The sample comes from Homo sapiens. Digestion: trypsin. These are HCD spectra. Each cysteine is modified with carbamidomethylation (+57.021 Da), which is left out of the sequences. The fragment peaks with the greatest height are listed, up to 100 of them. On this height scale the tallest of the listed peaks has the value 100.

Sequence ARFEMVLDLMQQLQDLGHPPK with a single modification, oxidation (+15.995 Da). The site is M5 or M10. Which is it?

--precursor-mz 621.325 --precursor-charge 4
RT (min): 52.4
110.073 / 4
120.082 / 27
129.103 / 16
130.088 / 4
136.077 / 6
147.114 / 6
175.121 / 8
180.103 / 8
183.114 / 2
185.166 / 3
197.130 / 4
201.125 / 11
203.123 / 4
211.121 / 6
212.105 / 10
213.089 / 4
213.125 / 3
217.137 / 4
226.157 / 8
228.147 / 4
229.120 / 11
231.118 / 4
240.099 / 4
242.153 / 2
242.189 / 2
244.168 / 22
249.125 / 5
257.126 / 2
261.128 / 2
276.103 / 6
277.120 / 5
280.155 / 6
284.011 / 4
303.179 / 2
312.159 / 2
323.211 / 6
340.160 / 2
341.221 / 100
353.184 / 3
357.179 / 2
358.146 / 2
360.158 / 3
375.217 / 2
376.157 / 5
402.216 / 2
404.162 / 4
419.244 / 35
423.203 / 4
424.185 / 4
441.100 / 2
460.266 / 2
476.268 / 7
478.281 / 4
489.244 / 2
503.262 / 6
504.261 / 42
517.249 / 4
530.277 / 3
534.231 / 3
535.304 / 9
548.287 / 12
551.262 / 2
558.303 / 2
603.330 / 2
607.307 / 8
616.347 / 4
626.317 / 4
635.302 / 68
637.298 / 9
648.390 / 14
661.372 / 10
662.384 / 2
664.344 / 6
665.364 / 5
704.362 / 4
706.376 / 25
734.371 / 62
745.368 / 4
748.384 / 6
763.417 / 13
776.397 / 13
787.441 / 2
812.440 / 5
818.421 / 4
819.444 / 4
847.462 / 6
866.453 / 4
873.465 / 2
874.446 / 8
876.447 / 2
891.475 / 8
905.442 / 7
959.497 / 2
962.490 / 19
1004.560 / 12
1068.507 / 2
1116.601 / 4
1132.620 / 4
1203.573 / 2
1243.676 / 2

The modification is on M10: ARFEMVLDLM(ox)QQLQDLGHPPK. A fit to b5 at 635.302, b6 at 734.371 and b8 at 962.490 is obtained with M10 and not with M5.

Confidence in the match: very high, 99%
Fragment ions: 110.073 is imm H | 120.082 is imm F | 129.103 is y1-H2O | 130.088 is y1-NH3 | 147.114 is y1 | 201.125 is int LD-CO | 203.123 is int MV-CO | 211.121 is b2-NH3 | 226.157 is y2-H2O | 228.147 is b2 | 229.120 is int LD | 231.118 is int MV | 242.153 is int QL | 244.168 is y2 | 249.125 is int FE-CO | 257.126 is int QQ | 261.128 is int LM(ox) | 276.103 is int M(ox)Q | 277.120 is int FE | 323.211 is y3-H2O | 341.221 is y3 | 357.179 is int LQD | 375.217 is b3 | 376.157 is int DLM(ox) | 404.162 is int M(ox)QQ | 423.203 is int DLGH | 476.268 is a4 | 478.281 is y4 | 489.244 is int LDLM(ox) | 504.261 is b4 | 517.249 is int LM(ox)QQ | 535.304 is y5 | 558.303 is y10-NH3^2+ | 607.307 is a5 | 635.302 is b5 | 648.390 is y6 | 704.362 is y12^2+ | 706.376 is a6 | 734.371 is b6 | 763.417 is y7 | 818.421 is y14^2+ | 847.462 is b7 | 866.453 is y15-NH3^2+ | 873.465 is y8-H2O | 874.446 is y8-NH3 | 891.475 is y8 | 962.490 is b8 | 1004.560 is y9 | 1132.620 is y10